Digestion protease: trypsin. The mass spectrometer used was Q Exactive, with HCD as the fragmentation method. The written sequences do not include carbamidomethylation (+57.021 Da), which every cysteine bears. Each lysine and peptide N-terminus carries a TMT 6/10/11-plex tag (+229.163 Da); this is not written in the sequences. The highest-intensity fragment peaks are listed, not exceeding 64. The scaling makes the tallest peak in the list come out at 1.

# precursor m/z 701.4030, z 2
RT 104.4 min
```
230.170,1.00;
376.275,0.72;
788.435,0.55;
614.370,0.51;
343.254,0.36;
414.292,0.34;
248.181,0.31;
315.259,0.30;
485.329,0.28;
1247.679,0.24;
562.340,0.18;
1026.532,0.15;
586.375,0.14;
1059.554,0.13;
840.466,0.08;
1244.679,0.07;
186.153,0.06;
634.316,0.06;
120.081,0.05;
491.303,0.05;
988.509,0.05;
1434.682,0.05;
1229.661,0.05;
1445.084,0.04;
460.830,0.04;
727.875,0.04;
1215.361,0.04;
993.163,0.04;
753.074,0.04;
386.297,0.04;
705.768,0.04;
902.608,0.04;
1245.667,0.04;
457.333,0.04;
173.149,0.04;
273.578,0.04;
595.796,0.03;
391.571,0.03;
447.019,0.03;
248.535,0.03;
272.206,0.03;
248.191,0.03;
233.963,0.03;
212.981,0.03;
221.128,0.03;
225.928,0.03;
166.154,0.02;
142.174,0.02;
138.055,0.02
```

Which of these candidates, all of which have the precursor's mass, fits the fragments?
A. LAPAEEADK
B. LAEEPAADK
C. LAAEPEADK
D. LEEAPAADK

C, namely LAAEPEADK.

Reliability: confident, 99%
Fragment matches:
230.170: intact tag
315.259: a1
343.254: b1
376.275: y1
386.297: a2
414.292: b2
457.333: a3
485.329: b3
491.303: y2
562.340: y3
586.375: a4
614.370: b4
788.435: y5
840.466: b6
988.509: y7
1026.532: b8
1059.554: y8